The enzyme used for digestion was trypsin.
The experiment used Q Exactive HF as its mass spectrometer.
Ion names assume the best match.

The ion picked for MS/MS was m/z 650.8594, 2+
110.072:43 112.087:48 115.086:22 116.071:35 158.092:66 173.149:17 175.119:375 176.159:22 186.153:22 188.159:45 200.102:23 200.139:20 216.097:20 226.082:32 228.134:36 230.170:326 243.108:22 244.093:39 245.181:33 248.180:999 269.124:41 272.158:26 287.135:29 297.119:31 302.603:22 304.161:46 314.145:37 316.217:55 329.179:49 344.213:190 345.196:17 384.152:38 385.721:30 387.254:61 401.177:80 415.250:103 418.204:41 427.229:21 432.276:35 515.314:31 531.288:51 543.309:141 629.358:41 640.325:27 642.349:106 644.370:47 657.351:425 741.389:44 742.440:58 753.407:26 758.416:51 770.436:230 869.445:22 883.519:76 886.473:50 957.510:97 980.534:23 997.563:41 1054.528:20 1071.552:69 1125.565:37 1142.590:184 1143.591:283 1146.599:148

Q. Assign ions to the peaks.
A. 175.12: y1, 304.16: y2, 418.20: y3, 531.29: y4, 644.37: y5, 758.42: y6, 886.47: y7, 957.51: y8, 344.21: b1, 415.25: b2, 543.31: b3, 657.35: b4, 770.44: b5, 883.52: b6, 997.56: b7, 158.09: y1-NH3, 287.14: y2-NH3, 401.18: y3-NH3, 741.39: y6-NH3, 869.45: y7-NH3, 640.33: b4-NH3, 753.41: b5-NH3, 980.53: b7-NH3, 316.22: a1, 387.25: a2, 515.31: a3, 629.36: a4, 742.44: a5, 642.35: precursor-NH3(2+), 200.10: internal AQ, 200.14: internal NL-CO, 216.10: internal NE-CO, 226.08: internal NE-H2O, 228.13: internal NL, 243.11: internal QN, 244.09: internal NE, 314.15: internal AQN, 427.23: internal AQNL, 112.09: imm(R-NH3), 230.17: intact tag

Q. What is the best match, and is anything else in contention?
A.
- (+229.16)-NAQNLLNER (99%)